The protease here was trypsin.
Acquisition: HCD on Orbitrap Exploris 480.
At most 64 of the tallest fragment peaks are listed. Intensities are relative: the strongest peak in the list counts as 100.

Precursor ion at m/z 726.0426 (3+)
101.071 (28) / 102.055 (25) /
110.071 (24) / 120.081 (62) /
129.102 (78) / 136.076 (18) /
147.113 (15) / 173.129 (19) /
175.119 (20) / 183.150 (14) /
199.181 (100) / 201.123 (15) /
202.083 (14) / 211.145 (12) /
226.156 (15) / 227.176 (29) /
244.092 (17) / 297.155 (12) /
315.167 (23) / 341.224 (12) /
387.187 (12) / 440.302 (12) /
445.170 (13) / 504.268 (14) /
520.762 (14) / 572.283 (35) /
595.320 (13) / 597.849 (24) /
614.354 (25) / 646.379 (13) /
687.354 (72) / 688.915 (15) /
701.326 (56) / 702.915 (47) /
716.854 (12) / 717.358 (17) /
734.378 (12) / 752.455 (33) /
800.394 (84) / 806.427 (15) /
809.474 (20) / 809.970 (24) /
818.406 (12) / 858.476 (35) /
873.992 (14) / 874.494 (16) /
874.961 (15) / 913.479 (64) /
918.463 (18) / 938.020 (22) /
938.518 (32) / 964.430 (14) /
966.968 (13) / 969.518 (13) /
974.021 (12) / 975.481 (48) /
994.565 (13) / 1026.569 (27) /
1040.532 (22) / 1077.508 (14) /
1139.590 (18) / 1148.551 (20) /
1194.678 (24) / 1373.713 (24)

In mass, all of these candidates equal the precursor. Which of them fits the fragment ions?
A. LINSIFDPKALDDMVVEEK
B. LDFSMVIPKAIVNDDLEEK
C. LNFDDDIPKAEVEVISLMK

Best fit: A
Matching b and y ions: 13 for A, 2 for B and 1 for C.

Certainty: strong, 90%
Explained peaks: 102.055 [imm(E)]; 120.081 [imm(F)]; 129.102 [y1-H2O]; 147.113 [y1]; 199.181 [a2]; 227.176 [b2]; 297.155 [internal-INS-H2O]; 315.167 [internal-INS]; 341.224 [b3]; 387.187 [y3-H2O]; 504.268 [y4]; 597.849 [b11-H2O++]; 687.354 [y12++]; 717.358 [y6-NH3]; 734.378 [y6]; 818.406 [y14++]; 918.463 [y16++]; 964.430 [y8]; 966.968 [y17-NH3++]; 975.481 [y17++]; 1077.508 [y9]; 1148.551 [y10]; 1194.678 [b11-H2O]; 1373.713 [y12]
Another precursor seems to contribute: IARVPSKEEIAPIVNEQLIVEFYSR (4+, m/z 725.90): 175.119 [y1]; 440.302 [b4]; 572.283 [y4]; 701.326 [y5]; 800.394 [y6]; 913.479 [y7]; 1026.569 [y8]